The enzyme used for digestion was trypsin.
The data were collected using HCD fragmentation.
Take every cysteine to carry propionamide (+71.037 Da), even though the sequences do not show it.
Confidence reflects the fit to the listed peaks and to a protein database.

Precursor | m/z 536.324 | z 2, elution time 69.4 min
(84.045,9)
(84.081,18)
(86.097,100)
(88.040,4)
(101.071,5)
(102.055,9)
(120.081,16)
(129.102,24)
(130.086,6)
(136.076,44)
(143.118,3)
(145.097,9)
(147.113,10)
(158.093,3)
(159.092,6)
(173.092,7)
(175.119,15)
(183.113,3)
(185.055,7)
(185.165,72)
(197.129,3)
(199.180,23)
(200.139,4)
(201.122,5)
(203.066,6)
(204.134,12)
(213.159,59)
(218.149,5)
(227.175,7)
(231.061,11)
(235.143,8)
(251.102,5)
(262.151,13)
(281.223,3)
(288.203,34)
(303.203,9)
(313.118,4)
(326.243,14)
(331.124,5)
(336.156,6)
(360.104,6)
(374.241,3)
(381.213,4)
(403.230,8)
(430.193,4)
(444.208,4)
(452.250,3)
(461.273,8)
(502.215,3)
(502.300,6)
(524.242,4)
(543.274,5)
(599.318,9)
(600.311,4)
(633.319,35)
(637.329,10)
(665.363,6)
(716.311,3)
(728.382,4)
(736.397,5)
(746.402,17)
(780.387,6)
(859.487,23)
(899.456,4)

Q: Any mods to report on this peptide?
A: No modification to report.

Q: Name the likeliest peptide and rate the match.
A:
* LVLLGDSAVGK	secure, 99%

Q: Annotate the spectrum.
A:
| m/z | ion |
|---|---|
| 147.11 | y1 |
| 204.13 | y2 |
| 303.20 | y3 |
| 374.24 | y4 |
| 461.27 | y5 |
| 633.32 | y7 |
| 746.40 | y8 |
| 859.49 | y9 |
| 213.16 | b2 |
| 326.24 | b3 |
| 129.10 | y1-H2O |
| 130.09 | y1-NH3 |
| 185.17 | a2 |
| 185.06 | int. DS-H2O |
| 199.18 | int. LL-CO |
| 203.07 | int. DS |
| 227.18 | int. LL |
| 331.12 | int. GDSA |
| 84.08 | K-NH3 immonium |
| 86.10 | L/I immonium |
| 88.04 | D immonium |

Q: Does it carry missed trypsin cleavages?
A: No site was missed.

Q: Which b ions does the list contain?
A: b2 and b3.

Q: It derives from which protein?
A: Uncharacterized protein (PANT1444_LOCUS11823, A0A7S0EQE2, Phaeocystis antarctica), residues 28 to 38.